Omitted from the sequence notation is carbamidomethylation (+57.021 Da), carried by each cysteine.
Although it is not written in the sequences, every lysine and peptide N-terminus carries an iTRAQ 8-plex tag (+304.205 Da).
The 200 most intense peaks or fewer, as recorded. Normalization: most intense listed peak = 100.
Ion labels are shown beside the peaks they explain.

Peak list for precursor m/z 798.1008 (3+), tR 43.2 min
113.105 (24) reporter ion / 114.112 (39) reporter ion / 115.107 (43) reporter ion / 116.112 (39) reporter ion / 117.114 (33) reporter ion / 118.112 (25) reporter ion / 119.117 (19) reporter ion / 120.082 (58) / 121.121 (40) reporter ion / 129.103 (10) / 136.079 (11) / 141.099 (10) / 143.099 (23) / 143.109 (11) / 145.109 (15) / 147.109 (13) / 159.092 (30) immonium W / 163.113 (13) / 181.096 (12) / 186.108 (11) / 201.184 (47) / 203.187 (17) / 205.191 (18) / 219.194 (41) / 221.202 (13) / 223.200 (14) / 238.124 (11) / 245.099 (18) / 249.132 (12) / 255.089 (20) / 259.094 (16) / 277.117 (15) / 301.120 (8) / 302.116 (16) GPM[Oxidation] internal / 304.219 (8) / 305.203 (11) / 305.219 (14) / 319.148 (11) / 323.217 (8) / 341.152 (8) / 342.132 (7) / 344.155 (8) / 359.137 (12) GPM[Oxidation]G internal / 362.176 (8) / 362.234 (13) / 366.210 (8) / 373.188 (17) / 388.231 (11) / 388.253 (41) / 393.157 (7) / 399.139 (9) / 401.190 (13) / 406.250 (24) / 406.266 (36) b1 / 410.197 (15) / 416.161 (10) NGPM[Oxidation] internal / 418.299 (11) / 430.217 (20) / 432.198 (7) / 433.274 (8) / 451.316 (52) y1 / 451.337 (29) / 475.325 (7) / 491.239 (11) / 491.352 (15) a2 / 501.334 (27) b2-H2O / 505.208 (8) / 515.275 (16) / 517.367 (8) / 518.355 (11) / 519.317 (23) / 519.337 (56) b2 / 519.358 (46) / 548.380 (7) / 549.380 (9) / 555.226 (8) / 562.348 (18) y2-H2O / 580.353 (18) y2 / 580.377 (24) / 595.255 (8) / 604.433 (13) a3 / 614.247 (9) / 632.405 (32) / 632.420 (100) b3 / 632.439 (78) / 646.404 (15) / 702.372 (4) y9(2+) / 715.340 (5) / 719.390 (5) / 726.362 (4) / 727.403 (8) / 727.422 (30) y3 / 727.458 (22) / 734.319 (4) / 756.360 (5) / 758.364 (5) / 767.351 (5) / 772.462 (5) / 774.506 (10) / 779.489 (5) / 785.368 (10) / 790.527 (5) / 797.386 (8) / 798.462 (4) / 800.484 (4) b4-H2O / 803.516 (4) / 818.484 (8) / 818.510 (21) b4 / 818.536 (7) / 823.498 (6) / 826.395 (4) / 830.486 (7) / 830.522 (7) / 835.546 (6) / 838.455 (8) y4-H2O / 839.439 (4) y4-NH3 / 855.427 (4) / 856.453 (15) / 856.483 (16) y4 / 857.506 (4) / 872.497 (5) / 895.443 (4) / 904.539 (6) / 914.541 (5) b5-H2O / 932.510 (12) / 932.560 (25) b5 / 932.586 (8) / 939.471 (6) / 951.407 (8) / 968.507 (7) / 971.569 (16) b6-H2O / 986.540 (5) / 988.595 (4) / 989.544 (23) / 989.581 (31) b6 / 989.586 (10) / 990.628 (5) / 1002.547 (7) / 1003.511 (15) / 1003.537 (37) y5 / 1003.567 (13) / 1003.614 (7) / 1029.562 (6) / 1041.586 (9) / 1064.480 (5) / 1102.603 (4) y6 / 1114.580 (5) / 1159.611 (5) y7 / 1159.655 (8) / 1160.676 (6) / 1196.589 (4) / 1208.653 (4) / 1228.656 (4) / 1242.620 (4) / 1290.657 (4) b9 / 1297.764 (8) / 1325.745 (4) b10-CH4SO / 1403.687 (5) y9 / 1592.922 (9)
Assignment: TIIWNGPM[Oxidation]GVFEFEK
Estimated probability: 0.99
Chemical formula: C98[13C]14H170N24[15N]2O29S
Monoisotopic mass: 2391.2758 Da
Precursor mass error: +2.0 ppm
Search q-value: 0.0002
Observed mass: 2391.281 Da

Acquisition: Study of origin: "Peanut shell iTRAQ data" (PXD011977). Sampled organism(s): Arachis hypogaea. Conditions of this sample: run type: fraction series; material: shell; extract: high-pH reversed-phase peptide fraction; itraq channels: mixed treatment conditions. Protease used: trypsin. Data were collected on TripleTOF 5600.